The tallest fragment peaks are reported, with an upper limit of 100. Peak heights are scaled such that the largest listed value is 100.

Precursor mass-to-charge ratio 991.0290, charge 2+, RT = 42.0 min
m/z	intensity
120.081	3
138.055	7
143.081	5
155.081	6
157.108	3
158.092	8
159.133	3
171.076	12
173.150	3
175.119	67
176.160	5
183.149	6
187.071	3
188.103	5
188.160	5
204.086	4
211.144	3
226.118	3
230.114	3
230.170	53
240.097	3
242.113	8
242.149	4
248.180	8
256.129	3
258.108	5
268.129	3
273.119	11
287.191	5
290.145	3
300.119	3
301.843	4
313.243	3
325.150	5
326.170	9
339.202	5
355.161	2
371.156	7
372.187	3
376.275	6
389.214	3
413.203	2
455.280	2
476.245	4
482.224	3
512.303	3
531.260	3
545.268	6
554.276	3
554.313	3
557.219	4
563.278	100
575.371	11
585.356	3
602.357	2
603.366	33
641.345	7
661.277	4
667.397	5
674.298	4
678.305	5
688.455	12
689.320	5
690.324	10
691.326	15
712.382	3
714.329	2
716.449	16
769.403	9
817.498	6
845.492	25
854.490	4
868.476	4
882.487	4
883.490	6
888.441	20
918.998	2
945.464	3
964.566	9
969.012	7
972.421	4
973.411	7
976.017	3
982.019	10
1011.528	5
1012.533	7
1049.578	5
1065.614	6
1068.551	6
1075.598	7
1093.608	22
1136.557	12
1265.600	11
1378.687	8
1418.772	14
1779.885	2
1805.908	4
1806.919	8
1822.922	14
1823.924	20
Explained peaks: 175.119 y1, 290.145 y2, 389.214 y3, 476.245 y4, 563.278 y5, 678.305 y6, 888.441 y8, 1136.557 y10, 1265.600 y11, 1378.687 y12, 868.476 y13²⁺, 918.998 y14²⁺, 603.366 b4, 716.449 b5, 845.492 b6, 1093.608 b8, 1418.772 b11, 1806.919 b15, 157.108 y1-H2O, 158.092 y1-NH3, 273.119 y2-NH3, 372.187 y3-NH3, 545.268 y5-H2O, 661.277 y6-NH3, 585.356 b4-H2O, 1075.598 b8-H2O, 575.371 a4, 688.455 a5, 817.498 a6, 1065.614 a8, 982.019 precursor-H2O²⁺, 183.149 internal PI-CO, 211.144 internal PI, 326.170 internal PID, 413.203 internal PIDS, 120.081 imm F, 230.170 whole tag
Putative IDs:
  SGTK(tmt)IEFTPIDSSVDR, confident
Share of listed intensity explained: 61%
Bond coverage: 12 of 15
From protein: Hemocyanin type 1 (A0A7R6RYX0)
Observed mass: 1980.043 Da

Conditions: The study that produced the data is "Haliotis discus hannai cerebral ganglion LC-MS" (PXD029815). Source organism: Haliotis discus hannai. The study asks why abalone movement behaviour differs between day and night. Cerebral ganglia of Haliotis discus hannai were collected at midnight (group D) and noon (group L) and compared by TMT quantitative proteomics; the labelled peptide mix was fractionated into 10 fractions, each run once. Experimental condition: run type: fraction series; material: cerebral ganglion; time of day: 00:00 (group D) and 12:00 (group L) mixed in TMT set. Protease used: trypsin. How were the spectra acquired? On LTQ FT, using HCD.